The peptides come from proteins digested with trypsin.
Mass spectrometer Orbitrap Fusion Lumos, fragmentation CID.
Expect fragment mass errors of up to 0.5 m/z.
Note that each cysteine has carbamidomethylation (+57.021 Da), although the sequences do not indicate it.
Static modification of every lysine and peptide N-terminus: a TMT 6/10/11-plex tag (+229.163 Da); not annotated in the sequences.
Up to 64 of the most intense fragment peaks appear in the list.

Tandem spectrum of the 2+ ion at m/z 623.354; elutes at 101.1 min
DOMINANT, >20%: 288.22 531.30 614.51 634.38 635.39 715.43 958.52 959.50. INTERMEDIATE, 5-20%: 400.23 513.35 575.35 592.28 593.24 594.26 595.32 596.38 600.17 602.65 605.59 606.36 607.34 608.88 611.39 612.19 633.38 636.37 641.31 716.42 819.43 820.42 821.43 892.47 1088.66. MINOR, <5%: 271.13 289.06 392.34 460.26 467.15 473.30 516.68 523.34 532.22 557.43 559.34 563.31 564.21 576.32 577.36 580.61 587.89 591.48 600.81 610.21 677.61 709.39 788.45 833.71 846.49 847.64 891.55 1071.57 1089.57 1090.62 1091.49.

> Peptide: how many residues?
Residues: 9.

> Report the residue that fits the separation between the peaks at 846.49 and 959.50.
They sit 113.01 apart, and that matches leucine or isoleucine (L/I) (residue mass 113.08).

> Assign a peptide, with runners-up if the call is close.
GLLSDQDLR
Posterior probability: 0.99

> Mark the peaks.
y2: 288.22
b2: 400.23
y4: 531.30
y4 13C: 532.22
prec-H2O^2: 614.51
b5: 715.43
y7: 846.49
b7: 958.52
y8: 959.50
b8: 1071.57

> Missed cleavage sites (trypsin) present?
None present.

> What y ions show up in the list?
y2, y4, y7 and y8.